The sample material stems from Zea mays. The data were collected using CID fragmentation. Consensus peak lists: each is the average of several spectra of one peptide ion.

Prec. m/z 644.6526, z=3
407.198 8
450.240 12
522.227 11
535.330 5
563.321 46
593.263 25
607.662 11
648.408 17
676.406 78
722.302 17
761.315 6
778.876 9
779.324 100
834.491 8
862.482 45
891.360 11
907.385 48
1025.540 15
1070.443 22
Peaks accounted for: 407.198 [y3]; 450.240 [b5]; 522.227 [y4]; 535.330 [a6]; 563.321 [b6]; 593.263 [y5]; 648.408 [a7]; 676.406 [b7]; 722.302 [y6]; 761.315 [y7-H2O]; 779.324 [y7]; 834.491 [a8]; 862.482 [b8]; 907.385 [y8]; 1025.540 [b9]; 1070.443 [y9]
Rank 1: GHLAALLWYQGEADTMR, 0.99
Chemical formula: C86H130N24O25S
Calculated monoisotopic mass: 1930.9360 Da
Intensity explained: 94%
Order not fixed by the main ion series: G1-A5, T15-R17